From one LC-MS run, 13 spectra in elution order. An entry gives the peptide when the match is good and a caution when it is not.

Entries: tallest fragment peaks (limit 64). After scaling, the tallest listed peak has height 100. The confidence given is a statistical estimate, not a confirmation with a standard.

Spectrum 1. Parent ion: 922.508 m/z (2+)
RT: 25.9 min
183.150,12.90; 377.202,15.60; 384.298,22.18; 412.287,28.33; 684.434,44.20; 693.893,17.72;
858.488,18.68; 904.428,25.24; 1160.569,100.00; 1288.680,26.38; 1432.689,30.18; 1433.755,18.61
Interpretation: KALVSGKPAESSAVAATEK (uncertain, 60%)
Neutral mass: 1843.001 Da
Peak labels: 377.202 (y3); 412.287 (b4); 684.434 (b7); 1160.569 (y12)

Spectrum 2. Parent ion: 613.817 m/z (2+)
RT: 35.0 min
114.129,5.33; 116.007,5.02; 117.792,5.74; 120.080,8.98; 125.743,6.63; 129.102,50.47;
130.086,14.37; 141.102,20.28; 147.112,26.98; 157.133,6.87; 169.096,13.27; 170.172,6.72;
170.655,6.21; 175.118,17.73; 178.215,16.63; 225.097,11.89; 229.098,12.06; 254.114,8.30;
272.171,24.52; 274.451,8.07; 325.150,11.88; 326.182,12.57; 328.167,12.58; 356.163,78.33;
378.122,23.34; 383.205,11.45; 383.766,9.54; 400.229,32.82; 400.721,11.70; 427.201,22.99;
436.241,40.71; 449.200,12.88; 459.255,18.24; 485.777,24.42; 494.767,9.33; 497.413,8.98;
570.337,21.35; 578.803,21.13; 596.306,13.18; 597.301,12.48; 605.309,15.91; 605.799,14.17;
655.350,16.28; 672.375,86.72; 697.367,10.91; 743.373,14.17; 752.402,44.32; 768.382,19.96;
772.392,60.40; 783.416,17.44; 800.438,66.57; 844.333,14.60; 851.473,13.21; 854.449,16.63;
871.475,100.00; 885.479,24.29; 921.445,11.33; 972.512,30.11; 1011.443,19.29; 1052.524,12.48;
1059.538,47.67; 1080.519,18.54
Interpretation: C(pyrocam)LVAQGRPSQK (favoured, 75%)
Neutral mass: 1225.619 Da
Peak labels: 129.102 (y1-18); 130.086 (y1-17); 147.112 (y1); 229.098 (a2); 328.167 (a3); 356.163 (b3); 400.721 (y7^2); 427.201 (b4); 436.241 (y8^2); 459.255 (y4); 485.777 (y9^2); 605.309 (precursor-17^2); 655.350 (y6-17); 672.375 (y6); 768.382 (b7); 783.416 (y7-17); 800.438 (y7); 854.449 (y8-17); 871.475 (y8); 1052.524 (a10); 1080.519 (b10)

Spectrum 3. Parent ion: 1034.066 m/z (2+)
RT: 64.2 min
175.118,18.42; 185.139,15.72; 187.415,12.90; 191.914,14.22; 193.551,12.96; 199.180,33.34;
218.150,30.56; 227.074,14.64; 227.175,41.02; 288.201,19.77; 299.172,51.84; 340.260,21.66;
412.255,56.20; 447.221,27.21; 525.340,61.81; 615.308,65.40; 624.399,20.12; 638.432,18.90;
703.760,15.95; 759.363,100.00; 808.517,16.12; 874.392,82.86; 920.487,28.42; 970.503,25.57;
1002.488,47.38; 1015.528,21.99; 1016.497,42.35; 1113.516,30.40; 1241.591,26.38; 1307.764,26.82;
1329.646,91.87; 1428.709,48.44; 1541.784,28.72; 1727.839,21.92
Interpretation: IILNALVAQQKN(deam)GSPAGGDAK isolated at M+1 (probable, 90%)
From protein: Acyl-CoA:lysophosphatidylglycerol acyltransferase 1 (LPGAT1, Q92604)
Neutral mass: 2066.117 Da (M+1 peak)
Peak labels: 199.180 (a2); 218.150 (y2); 227.175 (b2); 299.172 (LNA internal); 340.260 (b3); 412.255 (ILNA internal); 447.221 (y5); 525.340 (b5); 615.308 (y7); 638.432 (b6); 759.363 (y9); 808.517 (b8); 874.392 (y10); 920.487 (y19^2); 1002.488 (y11); 1113.516 (y12-17); 1241.591 (y13-17); 1307.764 (b12); 1329.646 (y14); 1428.709 (y15); 1541.784 (y16)

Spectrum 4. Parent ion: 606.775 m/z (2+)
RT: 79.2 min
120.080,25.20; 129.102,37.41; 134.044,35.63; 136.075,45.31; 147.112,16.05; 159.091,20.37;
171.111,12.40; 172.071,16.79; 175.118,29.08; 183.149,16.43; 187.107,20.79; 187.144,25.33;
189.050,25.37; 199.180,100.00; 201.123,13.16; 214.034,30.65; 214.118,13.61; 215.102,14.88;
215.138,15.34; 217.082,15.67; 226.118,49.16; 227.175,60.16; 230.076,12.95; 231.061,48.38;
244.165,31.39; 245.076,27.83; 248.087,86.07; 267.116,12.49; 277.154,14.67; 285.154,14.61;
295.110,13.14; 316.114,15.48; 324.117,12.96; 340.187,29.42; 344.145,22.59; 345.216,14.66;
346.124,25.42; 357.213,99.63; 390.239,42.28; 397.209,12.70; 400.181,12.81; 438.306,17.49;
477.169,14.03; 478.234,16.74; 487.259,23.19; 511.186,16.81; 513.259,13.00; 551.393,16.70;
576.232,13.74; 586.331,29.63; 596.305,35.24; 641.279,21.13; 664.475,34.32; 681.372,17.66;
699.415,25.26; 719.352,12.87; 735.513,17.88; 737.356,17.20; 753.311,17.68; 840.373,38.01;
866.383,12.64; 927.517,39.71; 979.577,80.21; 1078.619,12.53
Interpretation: ILYMTDEVND (secure, 99%)
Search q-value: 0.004
From protein: Cytochrome c oxidase subunit 2 (MT-CO2, P00403)
Neutral mass: 1211.535 Da
Peak labels: 134.044 (y1); 136.075 (Y immonium); 199.180 (a2); 227.175 (b2); 230.076 (y2-18); 231.061 (y2-17); 248.087 (y2); 344.145 (DEV internal); 346.124 (TDE internal); 390.239 (b3); 511.186 (YMTD internal); 719.352 (b6-18); 737.356 (b6); 866.383 (b7)

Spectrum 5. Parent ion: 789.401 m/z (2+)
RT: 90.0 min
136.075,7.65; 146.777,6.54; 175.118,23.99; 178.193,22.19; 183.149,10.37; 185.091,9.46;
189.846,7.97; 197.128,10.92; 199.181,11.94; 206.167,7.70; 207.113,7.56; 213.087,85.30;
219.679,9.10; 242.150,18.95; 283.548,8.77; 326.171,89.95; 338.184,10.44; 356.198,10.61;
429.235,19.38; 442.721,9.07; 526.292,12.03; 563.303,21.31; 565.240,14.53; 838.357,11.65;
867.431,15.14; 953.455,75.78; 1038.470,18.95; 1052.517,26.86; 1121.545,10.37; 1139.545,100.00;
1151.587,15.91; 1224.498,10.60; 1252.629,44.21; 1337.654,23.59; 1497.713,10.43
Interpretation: PDILSVSSC(cam)PALYR (secure, 99%)
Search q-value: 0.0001
From protein: Stromal interaction molecule 2 (STIM2, Q9P246)
Neutral mass: 1576.787 Da
Peak labels: 136.075 (Y immonium); 175.118 (y1); 185.091 (a2); 213.087 (b2); 326.171 (b3); 338.184 (y2); 429.235 (DILS internal); 526.292 (b5); 953.455 (y8); 1052.517 (y9); 1121.545 (y10-18); 1139.545 (y10); 1252.629 (y11)

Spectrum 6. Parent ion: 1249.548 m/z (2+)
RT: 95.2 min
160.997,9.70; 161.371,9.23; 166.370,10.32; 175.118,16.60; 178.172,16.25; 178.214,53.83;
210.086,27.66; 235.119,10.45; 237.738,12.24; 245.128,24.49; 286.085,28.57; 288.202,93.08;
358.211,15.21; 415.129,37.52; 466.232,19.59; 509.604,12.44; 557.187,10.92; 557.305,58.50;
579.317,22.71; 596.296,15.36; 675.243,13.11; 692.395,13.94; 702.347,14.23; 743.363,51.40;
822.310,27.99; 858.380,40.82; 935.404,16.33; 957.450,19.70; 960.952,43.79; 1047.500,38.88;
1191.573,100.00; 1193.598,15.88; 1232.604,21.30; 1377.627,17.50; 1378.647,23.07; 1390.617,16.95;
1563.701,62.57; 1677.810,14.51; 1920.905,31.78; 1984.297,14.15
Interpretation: D(-h2o)GMEYPFIGEGEPHVDGEPGDLR (probable, 85%)
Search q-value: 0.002
From protein: DnaJ homolog subfamily B member 11 (DNAJB11, Q9UBS4)
Neutral mass: 2497.081 Da
Peak labels: 175.118 (y1); 235.119 (PH internal); 245.128 (PF internal); 286.085 (b3); 288.202 (y2); 358.211 (PFI internal); 415.129 (b4); 557.305 (y5); 596.296 (y11^2); 675.243 (b6); 743.363 (y7); 822.310 (b7); 858.380 (y8); 935.404 (b8); 957.450 (y9); 960.952 (y18^2); 1191.573 (y11); 1377.627 (y13); 1563.701 (y15); 1920.905 (y18)

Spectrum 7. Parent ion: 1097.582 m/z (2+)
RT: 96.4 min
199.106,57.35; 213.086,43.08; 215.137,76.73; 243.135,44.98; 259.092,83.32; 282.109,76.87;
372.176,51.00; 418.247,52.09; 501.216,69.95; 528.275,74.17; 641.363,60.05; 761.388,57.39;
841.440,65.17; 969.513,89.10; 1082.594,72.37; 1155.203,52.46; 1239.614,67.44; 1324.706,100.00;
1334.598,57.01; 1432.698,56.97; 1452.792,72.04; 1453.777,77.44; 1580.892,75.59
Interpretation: EIEELKQELIQAEIQN(-nh3)GVK (uncertain, 50%); else EIEELKQELIQAEIQ(-nh3)NGVK (outside chance, 25%)
These differ only in where the modification sits.
Neutral mass: 2193.149 Da
Peak labels (best match): 215.137 (a2); 243.135 (b2); 259.092 (EE internal); 372.176 (b3); 501.216 (b4); 528.275 (y5); 641.363 (y6); 841.440 (y8); 969.513 (y9); 1082.594 (y10); 1324.706 (y12); 1452.792 (y13); 1580.892 (y14)

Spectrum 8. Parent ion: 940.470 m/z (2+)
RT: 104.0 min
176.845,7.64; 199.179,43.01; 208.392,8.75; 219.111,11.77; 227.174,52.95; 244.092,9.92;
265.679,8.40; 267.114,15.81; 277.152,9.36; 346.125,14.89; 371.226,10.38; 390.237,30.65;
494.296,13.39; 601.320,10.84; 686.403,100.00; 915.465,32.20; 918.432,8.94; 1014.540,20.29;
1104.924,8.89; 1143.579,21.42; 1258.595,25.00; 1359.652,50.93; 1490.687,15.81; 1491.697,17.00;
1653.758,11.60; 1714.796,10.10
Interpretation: ILYMTDEVNDPS(fo)LTIK (uncertain, 45%); else ILYMTDEVNDPSLT(fo)IK (uncertain, 45%)
These differ only in where the modification sits.
From protein: Cytochrome c oxidase subunit 2 (MT-CO2, P00403)
Neutral mass: 1878.925 Da
Peak labels (best match): 199.179 (a2); 227.174 (b2); 277.152 (LY internal); 346.125 (TDE internal); 390.237 (b3); 686.403 (y6); 915.465 (y8); 1014.540 (y9); 1143.579 (y10); 1258.595 (y11); 1359.652 (y12); 1490.687 (y13); 1491.697 (y13 iso1); 1653.758 (y14)

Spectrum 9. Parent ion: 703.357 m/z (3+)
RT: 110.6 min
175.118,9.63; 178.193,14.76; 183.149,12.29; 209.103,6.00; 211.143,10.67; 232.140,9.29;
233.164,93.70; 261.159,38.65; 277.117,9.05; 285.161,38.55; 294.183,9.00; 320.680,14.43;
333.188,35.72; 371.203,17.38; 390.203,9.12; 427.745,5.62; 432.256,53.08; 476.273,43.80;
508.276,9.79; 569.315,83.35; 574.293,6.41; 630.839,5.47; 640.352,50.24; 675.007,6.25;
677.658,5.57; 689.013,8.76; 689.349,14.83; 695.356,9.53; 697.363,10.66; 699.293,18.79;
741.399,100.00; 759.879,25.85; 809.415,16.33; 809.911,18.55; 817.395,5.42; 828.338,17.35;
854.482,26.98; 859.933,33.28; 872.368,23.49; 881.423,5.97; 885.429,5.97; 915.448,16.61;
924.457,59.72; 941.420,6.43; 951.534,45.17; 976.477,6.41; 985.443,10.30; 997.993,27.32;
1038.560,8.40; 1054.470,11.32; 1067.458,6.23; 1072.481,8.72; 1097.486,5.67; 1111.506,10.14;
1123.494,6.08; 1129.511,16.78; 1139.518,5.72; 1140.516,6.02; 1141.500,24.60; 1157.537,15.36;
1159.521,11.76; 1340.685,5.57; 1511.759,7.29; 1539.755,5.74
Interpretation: no reliable match
Neutral mass: 2107.049 Da

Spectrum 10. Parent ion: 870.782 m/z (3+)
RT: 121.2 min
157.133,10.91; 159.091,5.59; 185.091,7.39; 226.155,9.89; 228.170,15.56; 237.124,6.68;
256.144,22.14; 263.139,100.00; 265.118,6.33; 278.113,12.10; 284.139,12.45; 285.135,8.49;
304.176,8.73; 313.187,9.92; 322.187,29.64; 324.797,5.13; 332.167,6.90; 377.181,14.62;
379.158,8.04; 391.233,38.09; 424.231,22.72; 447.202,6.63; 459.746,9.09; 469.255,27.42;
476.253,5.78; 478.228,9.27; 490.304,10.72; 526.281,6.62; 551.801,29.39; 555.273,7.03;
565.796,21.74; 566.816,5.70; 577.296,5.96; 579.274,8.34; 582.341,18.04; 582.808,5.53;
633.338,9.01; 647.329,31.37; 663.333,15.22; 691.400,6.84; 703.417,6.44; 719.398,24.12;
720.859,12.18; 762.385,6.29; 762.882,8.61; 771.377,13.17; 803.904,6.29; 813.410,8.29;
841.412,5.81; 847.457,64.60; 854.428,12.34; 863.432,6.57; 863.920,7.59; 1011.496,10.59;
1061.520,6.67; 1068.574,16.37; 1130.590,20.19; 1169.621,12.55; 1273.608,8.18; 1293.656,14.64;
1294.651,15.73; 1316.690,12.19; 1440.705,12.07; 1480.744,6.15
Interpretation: unassigned
Neutral mass: 2609.324 Da

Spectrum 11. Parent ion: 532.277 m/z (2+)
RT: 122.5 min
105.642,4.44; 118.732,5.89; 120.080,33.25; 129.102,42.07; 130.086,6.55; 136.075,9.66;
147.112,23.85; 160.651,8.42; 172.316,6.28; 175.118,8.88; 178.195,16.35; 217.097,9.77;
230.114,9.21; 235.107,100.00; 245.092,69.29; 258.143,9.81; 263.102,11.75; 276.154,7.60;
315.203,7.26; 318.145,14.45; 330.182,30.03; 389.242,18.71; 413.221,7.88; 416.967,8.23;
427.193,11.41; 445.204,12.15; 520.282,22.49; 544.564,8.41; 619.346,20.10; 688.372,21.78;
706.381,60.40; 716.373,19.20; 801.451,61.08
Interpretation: D(-h2o)FLSVMLEK (uncertain, 55%); else DFLS(-h2o)VMLEK (outside chance, 30%)
These differ only in where the modification sits.
From protein: Glutathione S-transferase kappa 1 (GSTK1, Q9Y2Q3)
Neutral mass: 1062.539 Da
Peak labels (best match): 120.080 (F immonium); 129.102 (y1-18); 130.086 (y1-17); 147.112 (y1); 217.097 (a2); 245.092 (b2); 258.143 (y2-18); 276.154 (y2); 318.145 (SVM internal); 330.182 (a3); 389.242 (y3); 427.193 (b4-18); 445.204 (b4); 520.282 (y4); 619.346 (y5); 688.372 (y6-18); 706.381 (y6); 801.451 (y7-18)

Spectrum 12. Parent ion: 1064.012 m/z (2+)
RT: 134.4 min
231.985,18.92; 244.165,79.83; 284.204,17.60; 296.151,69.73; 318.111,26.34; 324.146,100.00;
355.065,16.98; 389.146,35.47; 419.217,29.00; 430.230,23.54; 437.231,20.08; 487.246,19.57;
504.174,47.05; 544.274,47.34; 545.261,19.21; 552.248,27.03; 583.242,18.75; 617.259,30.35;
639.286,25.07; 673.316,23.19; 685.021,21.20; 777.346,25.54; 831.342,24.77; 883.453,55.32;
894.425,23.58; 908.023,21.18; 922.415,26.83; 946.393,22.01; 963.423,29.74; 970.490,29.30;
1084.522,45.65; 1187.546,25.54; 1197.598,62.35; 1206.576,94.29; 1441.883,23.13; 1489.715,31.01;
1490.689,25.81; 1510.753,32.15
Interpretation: D(-h2o)GYADIVDVLNSPLEGPDQK (probable, 85%)
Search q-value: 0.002
Neutral mass: 2126.009 Da
Peak labels: 318.111 (b3); 389.146 (b4); 487.246 (y4); 504.174 (b5); 544.274 (y5); 617.259 (b6); 673.316 (y6); 831.342 (b8); 883.453 (y8); 970.490 (y9); 1084.522 (y10); 1197.598 (y11); 1510.753 (y14)

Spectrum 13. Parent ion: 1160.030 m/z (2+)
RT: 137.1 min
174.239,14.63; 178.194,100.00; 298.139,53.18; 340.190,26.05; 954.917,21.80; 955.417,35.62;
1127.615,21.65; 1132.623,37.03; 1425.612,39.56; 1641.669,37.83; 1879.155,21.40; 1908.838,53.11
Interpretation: APELPAVSEFSTSETMGHSADR (uncertain, 60%)
Neutral mass: 2318.045 Da
Peak labels: 298.139 (b3); 954.917 (y18^2); 955.417 (y18^2 iso1); 1425.612 (y13); 1641.669 (y15); 1908.838 (y18)

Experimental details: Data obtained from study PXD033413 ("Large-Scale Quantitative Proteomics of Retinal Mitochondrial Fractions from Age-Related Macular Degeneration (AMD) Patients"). The sample analysed here came from Homo sapiens. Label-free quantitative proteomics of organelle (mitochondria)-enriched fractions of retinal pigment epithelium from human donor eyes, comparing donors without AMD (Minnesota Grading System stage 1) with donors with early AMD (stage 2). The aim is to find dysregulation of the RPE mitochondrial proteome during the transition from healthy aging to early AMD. Sample conditions: material: retinal pigment epithelium, organelle-enriched fraction; clinical group: no AMD (Minnesota Grading System stage 1). Proteins were digested with trypsin. The instrument was Orbitrap Fusion Lumos.